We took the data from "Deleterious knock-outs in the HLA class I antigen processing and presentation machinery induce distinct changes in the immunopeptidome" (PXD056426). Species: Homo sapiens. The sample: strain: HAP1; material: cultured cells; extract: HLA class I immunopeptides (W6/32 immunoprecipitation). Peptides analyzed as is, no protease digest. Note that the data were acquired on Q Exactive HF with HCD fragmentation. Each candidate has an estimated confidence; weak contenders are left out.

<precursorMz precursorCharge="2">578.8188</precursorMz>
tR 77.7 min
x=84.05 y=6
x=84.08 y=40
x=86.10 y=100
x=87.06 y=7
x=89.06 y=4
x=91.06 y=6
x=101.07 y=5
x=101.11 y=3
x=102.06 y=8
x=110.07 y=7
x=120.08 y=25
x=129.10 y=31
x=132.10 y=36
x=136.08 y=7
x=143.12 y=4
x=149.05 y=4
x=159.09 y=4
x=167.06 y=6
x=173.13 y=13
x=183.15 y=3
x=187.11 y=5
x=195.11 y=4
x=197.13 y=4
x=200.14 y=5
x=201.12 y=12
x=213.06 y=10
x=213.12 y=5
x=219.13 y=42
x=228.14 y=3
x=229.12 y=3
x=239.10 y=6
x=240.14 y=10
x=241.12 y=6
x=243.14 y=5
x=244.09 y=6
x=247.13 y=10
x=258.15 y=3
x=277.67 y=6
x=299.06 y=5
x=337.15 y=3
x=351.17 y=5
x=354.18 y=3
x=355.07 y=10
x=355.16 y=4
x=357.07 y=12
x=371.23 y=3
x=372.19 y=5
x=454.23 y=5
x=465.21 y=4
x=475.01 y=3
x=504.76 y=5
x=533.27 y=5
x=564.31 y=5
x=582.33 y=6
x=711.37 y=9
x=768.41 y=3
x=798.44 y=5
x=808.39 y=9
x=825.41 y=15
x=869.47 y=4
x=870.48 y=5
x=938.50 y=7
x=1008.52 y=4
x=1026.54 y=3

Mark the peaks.
  132.10 y1 +L
  219.13 y2 +S
  258.15 b2 +KE
  372.19 b3 +N
  582.33 b5 +PI
  711.37 b6 +E
  825.41 b7 +N
  938.50 b8 +I
  201.12 y2-H2O
  768.41 y7-NH3
  240.14 b2-H2O
  241.12 b2-NH3
  354.18 b3-H2O
  355.16 b3-NH3
  564.31 b5-H2O
  808.39 b7-NH3
  504.76 b9-NH3 2+
  101.11 a1
  200.14 internal NI-CO
  228.14 internal NI
  243.14 internal IE
  244.09 internal EN
  454.23 internal ENPI
  84.05 imm(E-H2O)
  84.08 imm(K-NH3)
  86.10 imm(L/I)
  87.06 imm(N)
  102.06 imm(E)

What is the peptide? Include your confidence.
KENPIENISL
Conf.: firm, 99%

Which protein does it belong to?
E3 ubiquitin-protein ligase DZIP3 (DZIP3, Q86Y13), residues 551 to 560.

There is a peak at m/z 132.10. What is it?
That's y1 at m/z 132.10, in other words the last residue (L), charge 1+.

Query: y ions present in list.
y1 and y2.